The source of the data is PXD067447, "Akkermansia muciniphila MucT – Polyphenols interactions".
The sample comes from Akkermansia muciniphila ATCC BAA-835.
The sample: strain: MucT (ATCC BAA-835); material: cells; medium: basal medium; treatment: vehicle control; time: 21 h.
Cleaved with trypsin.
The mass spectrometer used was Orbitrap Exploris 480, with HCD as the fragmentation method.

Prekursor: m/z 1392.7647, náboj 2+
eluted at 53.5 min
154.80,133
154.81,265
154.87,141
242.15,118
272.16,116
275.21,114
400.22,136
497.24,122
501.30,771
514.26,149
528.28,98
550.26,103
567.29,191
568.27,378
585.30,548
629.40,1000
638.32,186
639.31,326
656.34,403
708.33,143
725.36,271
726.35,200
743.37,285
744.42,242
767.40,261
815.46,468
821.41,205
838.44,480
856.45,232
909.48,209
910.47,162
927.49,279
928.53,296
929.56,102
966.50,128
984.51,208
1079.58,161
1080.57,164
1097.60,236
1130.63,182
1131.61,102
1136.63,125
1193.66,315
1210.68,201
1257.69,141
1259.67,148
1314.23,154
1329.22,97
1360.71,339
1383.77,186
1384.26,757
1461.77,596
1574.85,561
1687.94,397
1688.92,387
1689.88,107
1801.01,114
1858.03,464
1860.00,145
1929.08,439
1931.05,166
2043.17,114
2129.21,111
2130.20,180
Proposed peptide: SALQNAASIAGLLLTTECVIADKPEKK
Probability correct: 99%
Competing matches: none
Modifications: none; Molecular formula: C121H210N32O40S; Calculated monoisotopic mass: 2783.5103 Da; Matched intensity: 79%; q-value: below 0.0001; Source protein: Chaperonin GroEL (groEL, B2UKV8); Protein's organism: Akkermansia muciniphila; Precursor neutral mass: 2783.515 Da; Residues whose order the peaks leave open: S1-L3, C18-I20, P24-E25
Peak annotations:
242.15 internal LQ
272.16 b3
275.21 y2
400.22 b4
497.24 b5-NH3
501.30 y4
514.26 b5
567.29 b6-H2O
568.27 b6-NH3
585.30 b6
629.40 y5
638.32 b7-H2O
639.31 b7-NH3
656.34 b7
725.36 b8-H2O
726.35 b8-NH3
743.37 b8
744.42 y6
815.46 y7
838.44 b9-H2O
856.45 b9
909.48 b10-H2O
910.47 b10-NH3
927.49 b10
966.50 b11-H2O
984.51 b11
1079.58 b12-H2O
1080.57 b12-NH3
1097.60 b12
1130.63 y10
1193.66 b13-NH3
1210.68 b13
1259.67 y11
1360.71 y12
1384.26 p-NH3++
1461.77 y13
1574.85 y14
1687.94 y15
1801.01 y16
1858.03 y17
1929.08 y18
2129.21 y20
2130.20 y20 isotope